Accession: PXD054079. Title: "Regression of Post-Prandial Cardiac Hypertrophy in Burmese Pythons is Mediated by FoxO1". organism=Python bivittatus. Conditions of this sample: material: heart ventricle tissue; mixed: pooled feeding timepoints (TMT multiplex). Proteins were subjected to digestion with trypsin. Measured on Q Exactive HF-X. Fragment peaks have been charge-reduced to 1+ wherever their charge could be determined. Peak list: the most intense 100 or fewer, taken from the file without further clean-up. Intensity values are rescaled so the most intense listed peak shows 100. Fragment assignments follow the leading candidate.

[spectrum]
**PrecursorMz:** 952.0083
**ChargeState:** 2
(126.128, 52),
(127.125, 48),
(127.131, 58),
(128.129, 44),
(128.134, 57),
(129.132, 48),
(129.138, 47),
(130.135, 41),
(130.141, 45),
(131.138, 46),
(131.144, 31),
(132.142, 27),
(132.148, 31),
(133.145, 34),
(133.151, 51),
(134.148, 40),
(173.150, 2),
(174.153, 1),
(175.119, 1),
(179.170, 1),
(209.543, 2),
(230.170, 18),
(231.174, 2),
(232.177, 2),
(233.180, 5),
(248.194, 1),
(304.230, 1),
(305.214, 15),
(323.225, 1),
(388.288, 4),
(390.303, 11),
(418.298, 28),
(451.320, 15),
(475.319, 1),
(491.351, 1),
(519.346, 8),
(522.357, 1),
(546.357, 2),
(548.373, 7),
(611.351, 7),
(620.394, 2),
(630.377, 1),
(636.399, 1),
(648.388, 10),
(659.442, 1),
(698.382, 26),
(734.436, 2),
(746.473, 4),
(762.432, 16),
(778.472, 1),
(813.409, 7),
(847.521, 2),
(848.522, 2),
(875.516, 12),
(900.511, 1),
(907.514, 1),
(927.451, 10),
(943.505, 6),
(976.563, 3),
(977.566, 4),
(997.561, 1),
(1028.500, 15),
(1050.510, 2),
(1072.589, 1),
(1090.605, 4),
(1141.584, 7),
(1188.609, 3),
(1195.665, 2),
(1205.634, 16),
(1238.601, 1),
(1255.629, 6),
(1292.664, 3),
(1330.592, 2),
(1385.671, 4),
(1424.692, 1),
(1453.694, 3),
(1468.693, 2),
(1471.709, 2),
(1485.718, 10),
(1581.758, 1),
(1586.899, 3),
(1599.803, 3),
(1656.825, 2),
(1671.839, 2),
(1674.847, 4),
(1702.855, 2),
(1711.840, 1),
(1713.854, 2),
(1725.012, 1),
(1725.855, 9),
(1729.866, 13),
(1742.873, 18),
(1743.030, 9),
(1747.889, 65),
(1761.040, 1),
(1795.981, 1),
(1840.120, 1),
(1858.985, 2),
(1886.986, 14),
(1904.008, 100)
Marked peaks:
y1 +K(tmtpro) 451.320
y2 +C(cam) 611.351
y3 +S 698.382
y4 +D 813.409
y5 +N 927.451
y6 +T 1028.500
y7 +L 1141.584
y8 +N 1255.629
y10 +TE 1485.718
b1 +(tmtpro)-L 418.298
b2 +T 519.346
b3 +E 648.388
b4 +N 762.432
b5 +L 875.516
b6 +T 976.563
b7 +N 1090.605
b8 +D 1205.634
b9 +S 1292.664
y8-NH3 1238.601
y10-NH3 1468.693
b3-H2O 630.377
b7-H2O 1072.589
b8-NH3 1188.609
a1 390.303
a2 491.351
a3 620.394
a4 734.436
a5 847.521
cleaved tag 305.214
reporter 126.128
reporter 127.125
reporter 127.131
reporter 128.129
reporter 128.134
reporter 129.132
reporter 129.138
reporter 130.135
reporter 130.141
reporter 131.138
reporter 131.144
reporter 132.142
reporter 132.148
reporter 133.145
reporter 133.151
reporter 134.148
a5 M+1 848.522
Peptide matches:
#1 (tmtpro)-LTENLTNDSC(cam)K(tmtpro), 0.99
Modifications: a TMTpro tag on the N-terminus, carbamidomethylation on C10 and a TMTpro tag on K11; Formula: C67[13C]14H137N17[15N]4O28S; Calculated mass: 1902.0014 Da; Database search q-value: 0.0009; Protein: Titin (TTN, A0A9F5I8Y1); Residues: 15919-15929; Taxon: Python bivittatus; Stretches of unproven order: none